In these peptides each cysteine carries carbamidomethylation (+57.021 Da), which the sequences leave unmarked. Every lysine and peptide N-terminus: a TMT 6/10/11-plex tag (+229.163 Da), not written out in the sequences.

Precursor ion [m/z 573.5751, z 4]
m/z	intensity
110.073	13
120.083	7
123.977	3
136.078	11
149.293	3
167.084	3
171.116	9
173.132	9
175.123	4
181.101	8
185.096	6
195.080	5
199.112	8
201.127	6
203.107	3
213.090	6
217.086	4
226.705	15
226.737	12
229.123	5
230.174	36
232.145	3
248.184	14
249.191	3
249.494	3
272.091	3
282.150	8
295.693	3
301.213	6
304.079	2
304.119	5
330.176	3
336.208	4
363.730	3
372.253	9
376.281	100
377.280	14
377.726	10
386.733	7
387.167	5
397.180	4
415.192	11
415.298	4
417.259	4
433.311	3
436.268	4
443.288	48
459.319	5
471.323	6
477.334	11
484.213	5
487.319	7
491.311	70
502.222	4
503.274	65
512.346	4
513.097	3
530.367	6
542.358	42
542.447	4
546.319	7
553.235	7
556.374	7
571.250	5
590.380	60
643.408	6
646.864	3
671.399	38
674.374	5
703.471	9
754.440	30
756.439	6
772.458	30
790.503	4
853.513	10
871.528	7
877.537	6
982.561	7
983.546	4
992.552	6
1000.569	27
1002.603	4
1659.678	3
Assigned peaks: y1 376.281; y2 491.311; y3 590.380; b3 443.288; b4 542.358; b5 671.399; cleaved tag 230.174; b6 772.458; b6-H2O 754.440; b8 1000.569; y1 isotope 377.280; internal PTTD 415.192; b7-H2O 853.513; internal TV-CO 173.132; internal AV 171.116; y4 703.471; b2 372.253; internal PT-H2O 181.101; internal PT 199.112; b7 871.528; b8-H2O 982.561; a5 643.408; internal TT-H2O 185.096; y7 992.552; y6 877.537; b1 301.213; internal TV 201.127; internal VE 229.123; internal TDS 304.119; internal PTTDS 502.222; internal TD 217.086; y5 790.503; a3 415.298; y3 2+ 295.693; internal TT 203.107; internal VET 330.176
Peptide call: AAAVETVEPTTDSSIVDK
Posterior probability: 0.99
Modifications: only the fixed ones
Formula: C93[13C]8H169N21[15N]2O36
Backbone bonds with an ion: 15 of 17
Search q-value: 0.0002

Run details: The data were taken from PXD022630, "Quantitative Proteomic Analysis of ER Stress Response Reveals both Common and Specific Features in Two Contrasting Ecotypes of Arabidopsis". organism=Arabidopsis thaliana. Experimental condition: material: whole seedlings. Enzymatic digestion was performed using trypsin. Setup: Q Exactive, HCD.